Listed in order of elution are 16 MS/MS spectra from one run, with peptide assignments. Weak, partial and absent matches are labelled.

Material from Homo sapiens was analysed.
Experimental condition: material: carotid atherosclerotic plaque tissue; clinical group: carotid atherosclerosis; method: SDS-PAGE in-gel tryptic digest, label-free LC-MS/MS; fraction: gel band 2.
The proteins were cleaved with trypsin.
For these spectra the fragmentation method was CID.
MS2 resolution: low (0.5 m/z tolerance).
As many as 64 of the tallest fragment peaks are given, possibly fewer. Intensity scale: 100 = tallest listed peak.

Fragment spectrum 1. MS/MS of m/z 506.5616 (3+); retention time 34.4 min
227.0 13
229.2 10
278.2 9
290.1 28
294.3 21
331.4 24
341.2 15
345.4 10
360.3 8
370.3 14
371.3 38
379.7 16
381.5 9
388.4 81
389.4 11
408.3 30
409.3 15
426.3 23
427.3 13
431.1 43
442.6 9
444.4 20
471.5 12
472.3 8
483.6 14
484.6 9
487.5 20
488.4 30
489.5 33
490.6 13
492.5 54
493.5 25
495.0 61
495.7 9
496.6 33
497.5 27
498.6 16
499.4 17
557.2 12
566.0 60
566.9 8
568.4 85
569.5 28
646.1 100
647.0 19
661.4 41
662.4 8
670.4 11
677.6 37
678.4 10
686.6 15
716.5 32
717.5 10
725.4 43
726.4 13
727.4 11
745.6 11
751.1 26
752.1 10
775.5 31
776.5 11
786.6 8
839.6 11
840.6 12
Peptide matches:
1. QVC(cam)EPENPC(cam)KD(me)K: unlikely
2. QVC(cam)EPENPC(cam)K(me)DK: unlikely
Neutral mass: 1516.663 Da
Fragment matches under the best match: 661.4 [y5] | 775.5 [y6 +N] | 566.0 [y9++ +EPE] | 646.1 [y10++ +C(cam)] | 431.1 [y10+++] | 677.6 [b11-H2O++] | 360.3 [a3] | 388.4 [y6++ or b3] | 686.6 [b11++ or y11-H2O++] | 662.4 [y5 13C] | 776.5 [y6 13C]

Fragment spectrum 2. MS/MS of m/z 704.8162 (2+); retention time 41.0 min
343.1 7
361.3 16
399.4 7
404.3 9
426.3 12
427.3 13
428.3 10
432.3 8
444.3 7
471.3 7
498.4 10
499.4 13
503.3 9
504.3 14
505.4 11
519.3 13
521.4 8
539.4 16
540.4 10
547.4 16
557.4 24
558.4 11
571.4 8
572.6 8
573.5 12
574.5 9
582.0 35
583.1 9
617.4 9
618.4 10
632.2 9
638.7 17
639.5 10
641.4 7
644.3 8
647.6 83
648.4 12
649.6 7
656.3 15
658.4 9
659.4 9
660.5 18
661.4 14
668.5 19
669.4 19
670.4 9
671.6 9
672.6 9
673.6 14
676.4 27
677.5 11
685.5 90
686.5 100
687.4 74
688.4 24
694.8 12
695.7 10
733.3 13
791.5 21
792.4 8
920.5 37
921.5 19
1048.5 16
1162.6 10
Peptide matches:
1. N(deam)MNKEDEGEITK: probable
Monoisotopic mass: 1407.6188 Da
Precursor mass error: -0.7 ppm
Intensity explained: 31%
Bonds covered: 7 of 11
Neutral mass: 1407.618 Da
Fragment matches: 547.4 [y5] | 676.4 [y6 +E] | 791.5 [y7 +D] | 920.5 [y8 +E] | 1048.5 [y9 +K] | 1162.6 [y10 +N] | 582.0 [y10++] | 647.6 [y11++ +M] | 618.4 [b5] | 733.3 [b6 +D] | 658.4 [y6-H2O] | 343.1 [b3-H2O] | 471.3 [b4-H2O] | 361.3 [b3 or y3] | 677.5 [y6 13C] | 792.4 [y7 13C] | 921.5 [y8 13C]

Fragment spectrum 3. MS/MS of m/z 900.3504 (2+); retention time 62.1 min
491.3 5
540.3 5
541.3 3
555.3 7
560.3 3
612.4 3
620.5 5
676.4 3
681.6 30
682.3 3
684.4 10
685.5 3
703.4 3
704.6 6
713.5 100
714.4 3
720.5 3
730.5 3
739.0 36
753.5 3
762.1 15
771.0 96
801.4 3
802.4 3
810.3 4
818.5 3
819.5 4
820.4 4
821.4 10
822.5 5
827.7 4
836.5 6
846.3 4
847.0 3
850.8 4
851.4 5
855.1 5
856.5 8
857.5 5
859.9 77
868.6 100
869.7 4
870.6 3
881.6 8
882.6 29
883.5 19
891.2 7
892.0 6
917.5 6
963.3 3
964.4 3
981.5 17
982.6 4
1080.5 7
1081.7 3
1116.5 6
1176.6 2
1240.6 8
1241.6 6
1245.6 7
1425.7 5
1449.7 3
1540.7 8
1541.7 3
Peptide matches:
1. C(cam)VN(deam)GQC(cam)VC(cam)HEGFM(ox)GK: probable
Monoisotopic mass: 1798.6895 Da
Precursor mass error: -1.8 ppm
Intensity explained: 46%
Bonds covered: 10 of 14
Neutral mass: 1798.686 Da
Fragment matches: 555.3 [y5] | 684.4 [y6 +E] | 821.4 [y7 +H] | 981.5 [y8 +C(cam)] | 491.3 [y8++] | 1080.5 [y9 +V] | 1240.6 [y10 +C(cam)] | 1425.7 [y12 +GQ] | 713.5 [y12++] | 1540.7 [y13 +N(deam)] | 771.0 [y13++] | 820.4 [y14++ +V] | 560.3 [b5] | 720.5 [b6 +C(cam)] | 819.5 [b7 +V] | 1116.5 [b9 +C(cam)H] | 1245.6 [b10 +E] | 1449.7 [b12 +GF] | 964.4 [y8-NH3] | 762.1 [y13-H2O++] | 703.4 [b6-NH3] | 801.4 [b7-H2O] | 802.4 [b7-NH3] | 685.5 [y6 13C] | 822.5 [y7 13C] | 982.6 [y8 13C] | 1081.7 [y9 13C] | 1241.6 [y10 13C] | 1541.7 [y13 13C]

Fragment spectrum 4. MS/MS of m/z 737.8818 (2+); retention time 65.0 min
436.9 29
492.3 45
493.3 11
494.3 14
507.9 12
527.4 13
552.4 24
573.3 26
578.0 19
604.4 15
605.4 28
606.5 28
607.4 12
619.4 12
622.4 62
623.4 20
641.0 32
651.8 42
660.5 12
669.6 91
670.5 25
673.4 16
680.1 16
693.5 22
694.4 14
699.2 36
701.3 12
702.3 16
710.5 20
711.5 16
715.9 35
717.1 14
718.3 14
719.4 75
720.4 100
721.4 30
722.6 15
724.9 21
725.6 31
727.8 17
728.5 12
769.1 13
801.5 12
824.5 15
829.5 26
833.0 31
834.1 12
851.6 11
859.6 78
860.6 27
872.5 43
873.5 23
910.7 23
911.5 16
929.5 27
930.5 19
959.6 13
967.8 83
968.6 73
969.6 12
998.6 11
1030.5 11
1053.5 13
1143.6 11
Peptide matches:
1. C(pam)LEEKNEILQGK: unlikely
Neutral mass: 1473.749 Da
Fragment matches: 801.5 [y7] | 929.5 [y8 +K] | 1030.5 [b8] | 1143.6 [b9 +L] | 930.5 [y8 13C]

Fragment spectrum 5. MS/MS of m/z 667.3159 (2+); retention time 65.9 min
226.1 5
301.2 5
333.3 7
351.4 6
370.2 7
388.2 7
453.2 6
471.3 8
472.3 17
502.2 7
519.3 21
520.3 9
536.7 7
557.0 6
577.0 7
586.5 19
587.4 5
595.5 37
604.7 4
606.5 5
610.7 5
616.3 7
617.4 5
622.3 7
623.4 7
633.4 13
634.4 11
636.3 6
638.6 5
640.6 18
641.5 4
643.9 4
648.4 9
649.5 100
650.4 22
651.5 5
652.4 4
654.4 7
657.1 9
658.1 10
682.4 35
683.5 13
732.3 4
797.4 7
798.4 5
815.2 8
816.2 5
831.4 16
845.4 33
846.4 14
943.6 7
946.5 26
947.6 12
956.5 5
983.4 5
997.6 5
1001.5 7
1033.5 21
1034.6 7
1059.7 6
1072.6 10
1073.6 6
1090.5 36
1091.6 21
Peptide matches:
1. LC(cam)NN(deam)PTPQFGGK: unlikely
2. LC(cam)NNPTPQFGGK at M+1: unlikely
Neutral mass: 1332.617 Da
Fragment matches under the best match: 633.4 [y6] | 831.4 [y8 +PT] | 946.5 [y9 +N(deam)] | 388.2 [b3 +LC(cam)N] | 519.3 [y5-NH3] | 616.3 [y6-NH3] | 370.2 [b3-H2O] | 658.1 [prec-H2O++] | 520.3 [y5-NH3 13C] | 947.6 [y9 13C]

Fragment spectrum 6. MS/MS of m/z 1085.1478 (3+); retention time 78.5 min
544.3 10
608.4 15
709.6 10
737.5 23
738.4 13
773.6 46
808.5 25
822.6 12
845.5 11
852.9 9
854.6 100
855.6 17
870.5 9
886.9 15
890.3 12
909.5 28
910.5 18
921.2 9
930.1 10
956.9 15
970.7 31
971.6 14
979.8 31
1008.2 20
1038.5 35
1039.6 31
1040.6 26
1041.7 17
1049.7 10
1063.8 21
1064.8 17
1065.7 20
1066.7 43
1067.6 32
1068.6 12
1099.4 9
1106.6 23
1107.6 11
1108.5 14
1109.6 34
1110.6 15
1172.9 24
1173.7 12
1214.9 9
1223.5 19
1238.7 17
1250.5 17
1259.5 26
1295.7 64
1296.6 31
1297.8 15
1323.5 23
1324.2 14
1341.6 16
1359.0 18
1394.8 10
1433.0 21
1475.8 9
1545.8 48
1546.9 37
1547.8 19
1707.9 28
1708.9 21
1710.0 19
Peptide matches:
1. GQEEQPTHQ(deam)APAEAAPESVGEAETAEAM(ox)GSAR: possible
2. GQEEQ(deam)PTHQAPAEAAPESVGEAETAEAM(ox)GSAR: unlikely
3. GQ(deam)EEQPTHQAPAEAAPESVGEAETAEAM(ox)GSAR: unlikely
Neutral mass: 3252.422 Da
Fragment matches under the best match: 608.4 [y6] | 737.5 [y7 +E] | 808.5 [y8 +A] | 909.5 [y9 +T] | 1038.5 [y10 +E] | 1109.6 [y11 +A] | 1238.7 [y12 +E] | 1295.7 [y13 +G] | 1394.8 [y14 +V] | 1707.9 [y17 +PES] | 854.6 [y17++] | 890.3 [y18++ +A] | 1341.6 [y27++] | 1475.8 [b14] | 822.6 [b16++ +AP] | 886.9 [b17++ +E] | 979.8 [b19++ +SV] | 1108.5 [b22++ +GEA] | 1223.5 [b24++ +ET] | 1259.5 [b25++ +A] | 1433.0 [b28++ +EAM(ox)] | 845.5 [y17-H2O++] | 910.5 [y9 13C] | 1110.6 [y11 13C] | 1296.6 [y13 13C] | 1708.9 [y17 13C]

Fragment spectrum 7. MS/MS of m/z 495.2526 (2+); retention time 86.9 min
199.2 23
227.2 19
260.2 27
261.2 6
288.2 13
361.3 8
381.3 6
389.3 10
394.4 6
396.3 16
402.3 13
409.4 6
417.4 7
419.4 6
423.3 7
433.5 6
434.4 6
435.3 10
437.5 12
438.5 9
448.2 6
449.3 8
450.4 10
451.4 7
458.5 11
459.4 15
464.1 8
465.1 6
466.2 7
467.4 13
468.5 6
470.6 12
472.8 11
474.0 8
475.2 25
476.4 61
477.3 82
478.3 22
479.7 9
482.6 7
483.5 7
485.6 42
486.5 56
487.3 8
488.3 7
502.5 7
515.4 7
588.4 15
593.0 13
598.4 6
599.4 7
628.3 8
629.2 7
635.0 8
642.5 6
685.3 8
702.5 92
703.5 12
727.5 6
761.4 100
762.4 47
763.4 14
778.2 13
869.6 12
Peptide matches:
1. C(pam)ININWR: possible
Neutral mass: 988.491 Da
Fragment matches: 361.3 [y2 +WR] | 475.2 [y3 +N] | 588.4 [y4 +I] | 702.5 [y5 +N] | 288.2 [b2 +C(pam)I] | 402.3 [b3 +N] | 515.4 [b4 +I] | 260.2 [a2] | 486.5 [prec-H2O++] | 703.5 [y5 13C]

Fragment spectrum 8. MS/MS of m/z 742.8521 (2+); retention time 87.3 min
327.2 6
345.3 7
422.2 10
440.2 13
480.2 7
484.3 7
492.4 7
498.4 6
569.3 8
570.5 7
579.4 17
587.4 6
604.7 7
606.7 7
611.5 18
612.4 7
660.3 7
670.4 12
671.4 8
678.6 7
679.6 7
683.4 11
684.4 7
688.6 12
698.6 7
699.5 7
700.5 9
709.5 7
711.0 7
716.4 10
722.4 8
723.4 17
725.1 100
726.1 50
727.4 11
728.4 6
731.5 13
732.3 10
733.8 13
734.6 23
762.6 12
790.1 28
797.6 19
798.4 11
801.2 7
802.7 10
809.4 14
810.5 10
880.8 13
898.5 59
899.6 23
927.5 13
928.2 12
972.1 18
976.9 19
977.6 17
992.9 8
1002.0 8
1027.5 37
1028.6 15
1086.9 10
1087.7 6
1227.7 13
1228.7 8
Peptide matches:
1. Q(deam)QSLETAM(ox)SFVAR: likely
2. QQ(deam)SLETAM(ox)SFVAR: unlikely
Neutral mass: 1483.690 Da
Fragment matches under the best match: 492.4 [y4] | 579.4 [y5 +S] | 797.6 [y7 +AM(ox)] | 898.5 [y8 +T] | 1027.5 [y9 +E] | 1227.7 [y11 +SL] | 678.6 [y12++ +Q] | 587.4 [b5] | 709.5 [y6-NH3] | 327.2 [b3-H2O] | 440.2 [b4-H2O] | 569.3 [b5-H2O] | 670.4 [b6-H2O] | 660.3 [a6] | 733.8 [prec-H2O++] | 798.4 [y7 13C] | 899.6 [y8 13C] | 1028.6 [y9 13C] | 1228.7 [y11 13C]

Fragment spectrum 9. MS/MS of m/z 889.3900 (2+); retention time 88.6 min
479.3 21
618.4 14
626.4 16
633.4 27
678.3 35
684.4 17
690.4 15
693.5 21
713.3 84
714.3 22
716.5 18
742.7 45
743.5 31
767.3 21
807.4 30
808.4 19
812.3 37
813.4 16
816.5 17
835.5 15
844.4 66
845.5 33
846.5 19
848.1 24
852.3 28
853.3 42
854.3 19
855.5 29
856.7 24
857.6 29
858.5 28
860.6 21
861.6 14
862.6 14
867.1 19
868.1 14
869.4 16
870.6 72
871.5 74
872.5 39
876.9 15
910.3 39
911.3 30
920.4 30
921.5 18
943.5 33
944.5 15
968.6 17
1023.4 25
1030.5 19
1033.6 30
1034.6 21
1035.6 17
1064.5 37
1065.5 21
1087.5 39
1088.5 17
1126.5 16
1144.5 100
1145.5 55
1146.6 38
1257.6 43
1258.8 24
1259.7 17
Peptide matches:
1. YEVQLGGSMVSM(ox)SGC(cam)R at M+1: confident
Monoisotopic mass: 1775.7641 Da
Intensity explained: 39%
Bonds covered: 11 of 15
Neutral mass: 1776.765 Da (M+1 peak)
Fragment matches: 479.3 [y4] | 626.4 [y5 +M(ox)] | 713.3 [y6 +S] | 812.3 [y7 +V] | 943.5 [y8 +M] | 1030.5 [y9 +S] | 1087.5 [y10 +G] | 1144.5 [y11 +G] | 1257.6 [y12 +L] | 693.5 [y13++ +Q] | 807.4 [y15++ +EV] | 633.4 [b5] | 690.4 [b6 +G] | 1064.5 [b10] | 1126.5 [y11-H2O] | 816.5 [b8-H2O] | 714.3 [y6 13C] | 813.4 [y7 13C] | 944.5 [y8 13C] | 1065.5 [b10 13C] | 1088.5 [y10 13C] | 1145.5 [y11 13C] | 1258.8 [y12 13C]

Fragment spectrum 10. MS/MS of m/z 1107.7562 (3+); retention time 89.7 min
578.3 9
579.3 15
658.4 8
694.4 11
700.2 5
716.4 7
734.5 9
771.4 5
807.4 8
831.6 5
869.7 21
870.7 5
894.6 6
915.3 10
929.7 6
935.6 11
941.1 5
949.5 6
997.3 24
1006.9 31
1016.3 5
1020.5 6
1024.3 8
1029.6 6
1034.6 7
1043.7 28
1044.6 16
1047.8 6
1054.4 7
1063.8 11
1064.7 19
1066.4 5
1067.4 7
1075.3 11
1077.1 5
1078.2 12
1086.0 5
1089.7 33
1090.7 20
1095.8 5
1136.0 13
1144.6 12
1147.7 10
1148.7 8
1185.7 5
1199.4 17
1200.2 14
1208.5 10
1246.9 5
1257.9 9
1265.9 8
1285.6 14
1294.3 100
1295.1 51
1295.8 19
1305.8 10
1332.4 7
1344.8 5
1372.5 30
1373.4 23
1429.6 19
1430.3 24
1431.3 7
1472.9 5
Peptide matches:
1. DTDMDGVGDQC(cam)DNC(cam)PLEHN(deam)PDQLDSDSDR: possible
2. DTDMDGVGDQC(cam)DN(deam)C(cam)PLEHNPDQLDSDSDR: unlikely
3. DTDMDGVGDQC(cam)DNC(cam)PLEHNPDQ(deam)LDSDSDR: unlikely
Neutral mass: 3320.247 Da
Fragment matches under the best match: 579.3 [y5] | 694.4 [y6 +D] | 807.4 [y7 +L] | 935.6 [y8 +Q] | 1147.7 [y10 +PD] | 869.7 [y15++] | 1006.9 [y17++ +NC(cam)] | 1064.7 [y18++ +D] | 1144.6 [y19++ +C(cam)] | 1208.5 [y20++ +Q] | 1265.9 [y21++ +D] | 1294.3 [y22++ +G] | 1430.3 [y25++ +DGV] | 578.3 [b5] | 1257.9 [b22++] | 1285.6 [y22-H2O++] | 716.4 [b7-H2O] | 1016.3 [b10-H2O] | 1372.5 [y24++ or b24++] | 1148.7 [y10 13C]

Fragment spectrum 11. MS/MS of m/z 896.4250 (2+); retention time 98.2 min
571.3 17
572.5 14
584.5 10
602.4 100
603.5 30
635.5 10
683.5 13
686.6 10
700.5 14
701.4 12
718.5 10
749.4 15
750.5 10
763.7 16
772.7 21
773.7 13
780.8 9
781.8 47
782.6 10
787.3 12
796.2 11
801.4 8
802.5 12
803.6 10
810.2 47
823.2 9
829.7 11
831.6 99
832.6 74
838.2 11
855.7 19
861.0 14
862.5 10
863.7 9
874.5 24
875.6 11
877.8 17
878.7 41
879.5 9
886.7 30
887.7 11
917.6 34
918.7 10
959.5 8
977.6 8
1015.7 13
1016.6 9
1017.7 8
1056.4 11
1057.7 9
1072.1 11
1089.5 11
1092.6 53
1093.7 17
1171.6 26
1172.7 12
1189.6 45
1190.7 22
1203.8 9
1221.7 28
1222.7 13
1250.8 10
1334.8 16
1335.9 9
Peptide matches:
1. SNQQLEN(deam)DLNLM(ox)DIK: probable
Monoisotopic mass: 1790.8356 Da
Precursor mass error: -0.1 ppm
Intensity explained: 18%
Bonds covered: 7 of 14
Neutral mass: 1790.835 Da
Fragment matches: 635.5 [y5] | 749.4 [y6 +N] | 862.5 [y7 +L] | 977.6 [y8 +D] | 1092.6 [y9 +N(deam)] | 1221.7 [y10 +E] | 1334.8 [y11 +L] | 571.3 [b5] | 700.5 [b6 +E] | 683.5 [b6-NH3] | 1093.7 [y9 13C] | 1222.7 [y10 13C] | 1335.9 [y11 13C]

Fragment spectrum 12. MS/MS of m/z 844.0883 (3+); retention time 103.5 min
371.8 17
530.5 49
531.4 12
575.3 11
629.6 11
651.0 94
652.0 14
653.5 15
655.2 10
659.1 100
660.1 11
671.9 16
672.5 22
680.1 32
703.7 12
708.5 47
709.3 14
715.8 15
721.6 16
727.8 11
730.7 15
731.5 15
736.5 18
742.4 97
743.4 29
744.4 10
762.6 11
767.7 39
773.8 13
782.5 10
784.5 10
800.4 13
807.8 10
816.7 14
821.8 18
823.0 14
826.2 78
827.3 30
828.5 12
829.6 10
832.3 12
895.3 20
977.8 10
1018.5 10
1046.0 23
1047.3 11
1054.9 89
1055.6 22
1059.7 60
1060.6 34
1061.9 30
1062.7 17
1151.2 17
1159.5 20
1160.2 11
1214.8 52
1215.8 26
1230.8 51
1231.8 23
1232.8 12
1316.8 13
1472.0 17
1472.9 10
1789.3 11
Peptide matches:
1. IVPLP(ox)GPP(ox)GAEGLPGSP(ox)GFP(ox)GPQGDR: unlikely
2. IVPLP(ox)GPPGAEGLP(ox)GSP(ox)GFP(ox)GPQGDR: unlikely
Neutral mass: 2529.243 Da
Fragment matches under the best match: 629.6 [y6] | 742.4 [y7 +P(ox)] | 371.8 [y7++] | 1059.7 [y10 +P(ox)GF] | 530.5 [y10++] | 651.0 [y13++ +PGS] | 800.4 [y16++ +EGL] | 1054.9 [y22++] | 1159.5 [y24++ +PL] | 1230.8 [b13] | 1472.0 [b16 +PGS] | 821.8 [b18++ +P(ox)G] | 895.3 [b19++ +F] | 575.3 [b6-H2O] | 672.5 [b7-H2O] | 743.4 [y7 13C] | 1231.8 [b13 13C] | 1472.9 [b16 13C]

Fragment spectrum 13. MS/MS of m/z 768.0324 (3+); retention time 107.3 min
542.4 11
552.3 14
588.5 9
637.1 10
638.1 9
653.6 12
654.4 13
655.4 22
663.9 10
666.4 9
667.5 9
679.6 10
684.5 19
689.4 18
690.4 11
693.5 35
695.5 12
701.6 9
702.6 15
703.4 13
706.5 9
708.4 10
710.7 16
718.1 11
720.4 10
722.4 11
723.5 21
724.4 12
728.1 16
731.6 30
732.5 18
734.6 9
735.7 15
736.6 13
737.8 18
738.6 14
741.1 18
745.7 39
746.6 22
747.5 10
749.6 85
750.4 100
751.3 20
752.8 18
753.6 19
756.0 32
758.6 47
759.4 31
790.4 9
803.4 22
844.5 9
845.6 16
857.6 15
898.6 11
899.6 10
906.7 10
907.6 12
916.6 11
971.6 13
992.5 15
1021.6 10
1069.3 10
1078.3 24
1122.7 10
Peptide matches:
1. AHEAC(cam)GPM(ox)EIDSALNTVQTLK at M+1: likely
2. AHEAC(cam)GP(ox)MEIDSALNTVQTLK at M+1: unlikely
Neutral mass: 2301.075 Da (M+1 peak)
Fragment matches under the best match: 588.5 [y5] | 689.4 [y6 +T] | 803.4 [y7 +N] | 916.6 [y8 +L] | 693.5 [b13++] | 749.6 [b14++ +L] | 857.6 [b16++ +NT] | 1021.6 [b19++ +VQT] | 1078.3 [b20++ +L]

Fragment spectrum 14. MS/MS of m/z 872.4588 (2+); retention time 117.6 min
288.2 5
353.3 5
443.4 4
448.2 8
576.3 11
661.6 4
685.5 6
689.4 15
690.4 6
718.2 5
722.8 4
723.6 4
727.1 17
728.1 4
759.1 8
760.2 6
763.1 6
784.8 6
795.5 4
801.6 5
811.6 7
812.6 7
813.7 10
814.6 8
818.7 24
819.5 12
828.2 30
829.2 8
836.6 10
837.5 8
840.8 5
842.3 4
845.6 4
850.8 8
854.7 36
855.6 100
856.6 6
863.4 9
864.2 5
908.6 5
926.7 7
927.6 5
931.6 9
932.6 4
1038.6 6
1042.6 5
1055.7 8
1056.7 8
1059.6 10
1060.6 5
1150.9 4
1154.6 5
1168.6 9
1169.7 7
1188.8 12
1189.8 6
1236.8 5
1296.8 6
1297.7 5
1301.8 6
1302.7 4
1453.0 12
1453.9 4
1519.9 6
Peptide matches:
1. LSLEIEQLELQRDSA: confident
Monoisotopic mass: 1742.9050 Da
Precursor mass error: -1.1 ppm
Intensity explained: 51%
Bonds covered: 10 of 14
Neutral mass: 1742.903 Da
Fragment matches: 448.2 [y4] | 576.3 [y5 +Q] | 689.4 [y6 +L] | 818.7 [y7 +E] | 931.6 [y8 +L] | 1059.6 [y9 +Q] | 1188.8 [y10 +E] | 1301.8 [y11 +I] | 443.4 [b4] | 685.5 [b6 +IE] | 813.7 [b7 +Q] | 926.7 [b8 +L] | 1055.7 [b9 +E] | 1168.6 [b10 +L] | 1296.8 [b11 +Q] | 1453.0 [b12 +R] | 727.1 [b12++] | 828.2 [b14++ +DS] | 801.6 [y7-NH3] | 1042.6 [y9-NH3] | 795.5 [b7-H2O] | 908.6 [b8-H2O] | 1038.6 [b9-NH3] | 1150.9 [b10-H2O] | 863.4 [prec-H2O++] | 690.4 [y6 13C] | 819.5 [y7 13C] | 927.6 [b8 13C] | 932.6 [y8 13C] | 1060.6 [y9 13C] | 1169.7 [b10 13C] | 1189.8 [y10 13C] | 1297.7 [b11 13C] | 1302.7 [y11 13C] | 1453.9 [b12 13C]

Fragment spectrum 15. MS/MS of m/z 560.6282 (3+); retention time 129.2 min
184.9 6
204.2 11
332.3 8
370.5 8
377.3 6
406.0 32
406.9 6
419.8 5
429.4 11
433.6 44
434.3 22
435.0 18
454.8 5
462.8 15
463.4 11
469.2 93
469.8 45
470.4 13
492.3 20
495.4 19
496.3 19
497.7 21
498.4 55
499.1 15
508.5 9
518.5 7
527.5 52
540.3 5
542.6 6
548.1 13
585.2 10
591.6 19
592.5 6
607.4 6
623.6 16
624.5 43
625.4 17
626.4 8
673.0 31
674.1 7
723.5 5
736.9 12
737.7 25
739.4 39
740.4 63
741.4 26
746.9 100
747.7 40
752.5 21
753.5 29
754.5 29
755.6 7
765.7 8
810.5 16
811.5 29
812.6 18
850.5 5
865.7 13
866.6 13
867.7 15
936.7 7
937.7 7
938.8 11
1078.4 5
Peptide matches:
1. GAPGFRGPAGPNGIPGEK at M+1: unlikely
Neutral mass: 1678.863 Da (M+1 peak)
Fragment matches: 740.4 [b8] | 540.3 [b12++] | 723.5 [b8-NH3] | 435.0 [y9++ or b10++] | 811.5 [y8 or b9] | 741.4 [b8 13C]

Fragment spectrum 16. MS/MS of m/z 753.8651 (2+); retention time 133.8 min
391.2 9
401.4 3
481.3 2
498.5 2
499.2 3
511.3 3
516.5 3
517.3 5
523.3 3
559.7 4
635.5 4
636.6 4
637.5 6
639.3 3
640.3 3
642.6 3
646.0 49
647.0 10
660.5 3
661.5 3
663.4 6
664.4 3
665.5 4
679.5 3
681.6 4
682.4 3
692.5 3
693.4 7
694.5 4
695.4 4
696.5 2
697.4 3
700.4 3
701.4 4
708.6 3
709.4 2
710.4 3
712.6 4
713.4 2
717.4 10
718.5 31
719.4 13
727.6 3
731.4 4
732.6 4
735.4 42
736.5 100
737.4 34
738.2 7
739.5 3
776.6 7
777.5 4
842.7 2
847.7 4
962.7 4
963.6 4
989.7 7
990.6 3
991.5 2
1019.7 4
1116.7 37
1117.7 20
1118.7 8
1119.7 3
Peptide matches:
1. TDC(pam)PGDALFDLLR: likely
Neutral mass: 1505.716 Da
Fragment matches: 401.4 [y3 +LLR] | 516.5 [y4 +D] | 663.4 [y5 +F] | 776.6 [y6 +L] | 847.7 [y7 +A] | 962.7 [y8 +D] | 1019.7 [y9 +G] | 1116.7 [y10 +P] | 646.0 [y11++ +C(pam)] | 391.2 [b3 +TDC(pam)] | 731.4 [b7] | 991.5 [b9 +LF] | 498.5 [y4-H2O] | 517.3 [a5] | 664.4 [y5 13C] | 777.5 [y6 13C] | 1117.7 [y10 13C]